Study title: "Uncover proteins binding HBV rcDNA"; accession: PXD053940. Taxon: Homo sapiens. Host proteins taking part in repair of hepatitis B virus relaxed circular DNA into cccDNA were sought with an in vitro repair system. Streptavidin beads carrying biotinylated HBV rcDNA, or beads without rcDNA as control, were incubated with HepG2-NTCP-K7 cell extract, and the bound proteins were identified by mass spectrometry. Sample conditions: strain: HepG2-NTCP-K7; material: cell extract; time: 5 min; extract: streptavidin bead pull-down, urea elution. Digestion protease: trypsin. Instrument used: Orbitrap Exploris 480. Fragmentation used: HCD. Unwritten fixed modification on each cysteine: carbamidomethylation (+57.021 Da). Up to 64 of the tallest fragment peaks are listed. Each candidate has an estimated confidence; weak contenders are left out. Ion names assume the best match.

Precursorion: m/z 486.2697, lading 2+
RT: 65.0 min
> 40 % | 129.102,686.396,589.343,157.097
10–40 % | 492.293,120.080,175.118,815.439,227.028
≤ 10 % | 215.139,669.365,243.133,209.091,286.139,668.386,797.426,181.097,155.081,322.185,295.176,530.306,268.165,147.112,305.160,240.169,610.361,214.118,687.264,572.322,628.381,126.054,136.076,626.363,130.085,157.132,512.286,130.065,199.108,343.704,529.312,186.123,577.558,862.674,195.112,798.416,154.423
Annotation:
120.080 imm(F)
129.102 a1
155.081 internal PG
157.097 b1
175.118 y1
195.112 internal PP
268.165 internal PGL
286.139 b2
295.176 y5++
305.160 y2-NH3
322.185 y2
343.704 y6++
492.293 y4
512.286 internal PPGLF
572.322 y5-NH3
589.343 y5
669.365 y6-NH3
686.396 y6
797.426 b7
798.416 y7-NH3
815.439 y7
Candidate sequences:
1. (carb)-IEPPGLFR | 0.90
Elemental formula: C45H70N12O12
Monoisotopic mass: 970.5236 Da
Share of listed intensity explained: 82%
Backbone bonds with an ion: 6 of 7
Observed mass: 970.525 Da
Order not fixed by the main ion series: G5-L6